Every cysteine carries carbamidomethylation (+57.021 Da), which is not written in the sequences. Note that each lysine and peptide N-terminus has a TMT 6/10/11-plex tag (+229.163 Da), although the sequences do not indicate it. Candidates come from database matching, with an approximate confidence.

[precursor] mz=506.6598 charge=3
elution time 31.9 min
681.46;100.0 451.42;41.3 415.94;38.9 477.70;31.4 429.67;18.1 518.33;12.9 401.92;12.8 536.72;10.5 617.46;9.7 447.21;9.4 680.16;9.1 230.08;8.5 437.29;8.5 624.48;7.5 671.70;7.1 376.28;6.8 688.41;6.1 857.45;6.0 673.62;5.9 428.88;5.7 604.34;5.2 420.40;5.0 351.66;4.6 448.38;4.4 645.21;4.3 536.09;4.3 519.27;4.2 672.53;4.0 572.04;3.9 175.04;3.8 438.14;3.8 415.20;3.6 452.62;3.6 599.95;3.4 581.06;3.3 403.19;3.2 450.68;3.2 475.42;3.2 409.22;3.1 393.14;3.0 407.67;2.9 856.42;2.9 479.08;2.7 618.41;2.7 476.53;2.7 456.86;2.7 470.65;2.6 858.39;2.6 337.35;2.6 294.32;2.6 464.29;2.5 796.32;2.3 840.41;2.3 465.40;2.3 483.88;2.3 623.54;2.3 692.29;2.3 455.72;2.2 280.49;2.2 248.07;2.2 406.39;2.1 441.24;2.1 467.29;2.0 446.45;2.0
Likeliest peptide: KNEAVAAK
ID confidence: 99%
Mods: only the fixed ones
Molecular formula: C59[13C]12H123N14[15N]3O18
Precursor mass error: +2.0 ppm
Explained intensity: 30%
Bond coverage: 6 of 7
Residues whose order the peaks leave open: K1-N2
Fragment assignments: y1 at 376.28 | y6++ at 409.22 | b3++ at 415.94 | y2 at 447.21 | b4++ at 451.42 | y3 at 518.33 | y3 iso1 at 519.27 | b6++ at 536.72 | y4 at 617.46 | y4 iso1 at 618.41 | y5 at 688.41

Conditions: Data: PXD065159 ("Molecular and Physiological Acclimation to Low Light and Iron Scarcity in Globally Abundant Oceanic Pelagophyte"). The sample material stems from Pelagomonas calceolata. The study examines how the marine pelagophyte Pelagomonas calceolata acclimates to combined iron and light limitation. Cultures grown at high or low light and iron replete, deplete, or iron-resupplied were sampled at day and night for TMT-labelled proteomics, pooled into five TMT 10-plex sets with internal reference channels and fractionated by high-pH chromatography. The sample: strain: CCMP1756; material: cells; medium: Aquil synthetic seawater; mixed conditions: iron replete, deplete and resupply at high and low light, day and night, plus pooled reference; fraction: 3. Peptides were produced with trypsin as the protease. MS instrument: LTQ Orbitrap Velos | fragmentation: CID. Fragment tolerance: 0.5 m/z.